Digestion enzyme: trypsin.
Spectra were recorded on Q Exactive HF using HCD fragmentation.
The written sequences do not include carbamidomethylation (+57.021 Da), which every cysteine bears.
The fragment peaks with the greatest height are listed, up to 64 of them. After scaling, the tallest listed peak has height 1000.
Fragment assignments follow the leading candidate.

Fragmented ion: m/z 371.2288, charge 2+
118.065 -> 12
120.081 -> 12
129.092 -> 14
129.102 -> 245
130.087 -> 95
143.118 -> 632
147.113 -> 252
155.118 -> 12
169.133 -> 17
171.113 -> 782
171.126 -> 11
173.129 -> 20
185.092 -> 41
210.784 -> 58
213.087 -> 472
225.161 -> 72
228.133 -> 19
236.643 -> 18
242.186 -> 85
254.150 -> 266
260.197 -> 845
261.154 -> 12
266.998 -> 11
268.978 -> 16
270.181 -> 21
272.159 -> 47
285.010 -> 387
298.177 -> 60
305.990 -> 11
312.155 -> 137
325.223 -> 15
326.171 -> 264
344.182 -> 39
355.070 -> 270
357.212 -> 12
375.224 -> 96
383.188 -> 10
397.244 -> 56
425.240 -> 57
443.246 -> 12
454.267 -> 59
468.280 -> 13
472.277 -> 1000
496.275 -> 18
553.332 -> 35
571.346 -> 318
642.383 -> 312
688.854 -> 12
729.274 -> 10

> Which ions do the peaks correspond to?
147.113  y_1 +K
260.197  y_2 +I
375.224  y_3 +D
472.277  y_4 +P
236.643  y_4(2+)
571.346  y_5 +V
642.383  y_6 +A
171.113  b_2 +VA
270.181  b_3 +V
129.102  y_1-18
130.087  y_1-17
357.212  y_3-18
454.267  y_4-18
553.332  y_5-18
143.118  a_2
242.186  a_3
185.092  PD-28 internal
213.087  PD internal
312.155  VPD internal
326.171  PDI internal
425.240  VPDI internal

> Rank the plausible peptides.
VAVPDIK (prob. 0.99)